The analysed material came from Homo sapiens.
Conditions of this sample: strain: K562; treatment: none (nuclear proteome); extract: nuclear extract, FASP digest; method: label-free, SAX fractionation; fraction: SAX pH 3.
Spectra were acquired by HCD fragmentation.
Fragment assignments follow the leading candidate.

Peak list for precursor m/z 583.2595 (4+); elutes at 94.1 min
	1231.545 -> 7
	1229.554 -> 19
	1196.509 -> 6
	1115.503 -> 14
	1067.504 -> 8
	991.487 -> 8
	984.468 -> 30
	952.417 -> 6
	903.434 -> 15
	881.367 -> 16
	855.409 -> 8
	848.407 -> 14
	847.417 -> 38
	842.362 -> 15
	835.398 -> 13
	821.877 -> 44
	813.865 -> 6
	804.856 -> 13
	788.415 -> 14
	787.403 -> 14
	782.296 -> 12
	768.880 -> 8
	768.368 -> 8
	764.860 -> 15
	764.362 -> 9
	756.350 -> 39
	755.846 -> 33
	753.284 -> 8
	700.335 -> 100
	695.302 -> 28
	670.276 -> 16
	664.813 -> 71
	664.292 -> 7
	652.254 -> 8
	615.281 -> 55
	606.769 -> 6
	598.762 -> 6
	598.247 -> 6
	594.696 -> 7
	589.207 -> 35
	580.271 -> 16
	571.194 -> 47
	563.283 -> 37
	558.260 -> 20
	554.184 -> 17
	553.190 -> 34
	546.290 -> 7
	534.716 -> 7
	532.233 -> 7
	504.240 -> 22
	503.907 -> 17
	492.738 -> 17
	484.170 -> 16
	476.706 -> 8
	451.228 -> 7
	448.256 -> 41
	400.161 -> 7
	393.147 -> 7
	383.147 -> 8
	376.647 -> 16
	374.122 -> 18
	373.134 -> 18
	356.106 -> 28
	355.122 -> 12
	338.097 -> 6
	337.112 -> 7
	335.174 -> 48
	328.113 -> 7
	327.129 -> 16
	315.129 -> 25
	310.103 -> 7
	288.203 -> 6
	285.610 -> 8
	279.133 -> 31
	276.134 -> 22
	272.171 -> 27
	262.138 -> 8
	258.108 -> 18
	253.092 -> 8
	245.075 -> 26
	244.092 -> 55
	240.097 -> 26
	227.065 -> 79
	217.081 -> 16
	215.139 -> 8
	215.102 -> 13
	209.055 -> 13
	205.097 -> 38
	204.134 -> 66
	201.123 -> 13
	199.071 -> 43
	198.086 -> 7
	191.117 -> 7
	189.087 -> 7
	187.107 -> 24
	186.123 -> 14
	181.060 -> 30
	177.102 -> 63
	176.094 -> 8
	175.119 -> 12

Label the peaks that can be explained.
204.134 [y2]; 335.174 [y3]; 448.256 [y4]; 563.283 [y5]; 700.335 [y6]; 847.417 [y7]; 984.468 [y8]; 492.738 [y8++]; 1115.503 [y9]; 558.260 [y9++]; 1229.554 [y10]; 615.281 [y10++]; 664.813 [y11++]; 764.362 [y13++]; 821.877 [y14++]; 245.075 [b2]; 374.122 [b3]; 589.207 [b5]; 186.123 [y2-H2O]; 187.107 [y2-NH3]; 606.769 [y10-NH3++]; 755.846 [y13-NH3++]; 227.065 [b2-H2O]; 356.106 [b3-H2O]; 484.170 [b4-H2O]; 571.194 [b5-H2O]; 670.276 [b6-H2O]; 217.081 [a2]; 215.102 [internal VD]; 240.097 [internal EQ-H2O]; 244.092 [internal DQ]; 253.092 [internal HD]; 258.108 [internal EQ]; 315.129 [internal DQA]; 355.122 [internal DEQ-H2O]; 373.134 [internal DEQ]; 383.147 [internal NMH]; 400.161 [internal FHD]; 756.350 [y13-NH3++ iso1]; 764.860 [y13++ iso1]

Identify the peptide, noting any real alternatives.
  EDEQSVDQAVNMHFHDIMGK | 99%

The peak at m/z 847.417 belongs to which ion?
The peak at m/z 847.417 belongs to y7, i.e. the last 7 residues (FHDIMGK), charge 1+.

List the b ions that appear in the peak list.
b2, b3 and b5.

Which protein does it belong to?
DAZ-associated protein 1 (DAZAP1, Q96EP5), residues 162 to 181.